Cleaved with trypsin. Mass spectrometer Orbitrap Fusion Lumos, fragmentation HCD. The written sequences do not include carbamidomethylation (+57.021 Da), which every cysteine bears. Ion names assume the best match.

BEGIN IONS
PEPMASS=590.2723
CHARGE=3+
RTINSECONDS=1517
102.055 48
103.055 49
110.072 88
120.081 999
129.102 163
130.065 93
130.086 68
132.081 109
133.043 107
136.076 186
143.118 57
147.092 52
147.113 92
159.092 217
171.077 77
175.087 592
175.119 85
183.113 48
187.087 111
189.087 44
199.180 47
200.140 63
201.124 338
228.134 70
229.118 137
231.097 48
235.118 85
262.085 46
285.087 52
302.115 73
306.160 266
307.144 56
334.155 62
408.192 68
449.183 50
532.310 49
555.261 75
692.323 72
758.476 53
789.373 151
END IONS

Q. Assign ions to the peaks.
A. 102.055: immonium E | 110.072: immonium H | 120.081: immonium F | 129.102: y1-H2O | 130.086: y1-NH3 | 133.043: immonium C(cam) | 147.113: y1 | 159.092: immonium W | 171.077: ST-H2O internal | 183.113: LS-H2O internal | 189.087: ST internal | 201.124: LS internal | 229.118: DL internal | 231.097: TE internal | 235.118: PH internal | 262.085: TC internal | 302.115: WD internal | 306.160: a2 | 307.144: y2 | 334.155: b2 | 408.192: y3 | 449.183: b3 | 555.261: y4 | 692.323: y5 | 789.373: y6

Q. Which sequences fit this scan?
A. FWDLSTETPHFTCK (prob. 0.99)

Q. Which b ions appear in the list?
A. b2 and b3.

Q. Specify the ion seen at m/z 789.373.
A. Assignment for m/z 789.373: y6, i.e. the last 6 residues (PHFTCK), charge 1+.

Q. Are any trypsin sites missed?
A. No, none.

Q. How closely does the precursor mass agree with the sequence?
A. The calculated m/z is 590.2715, so the error is +1.4 ppm.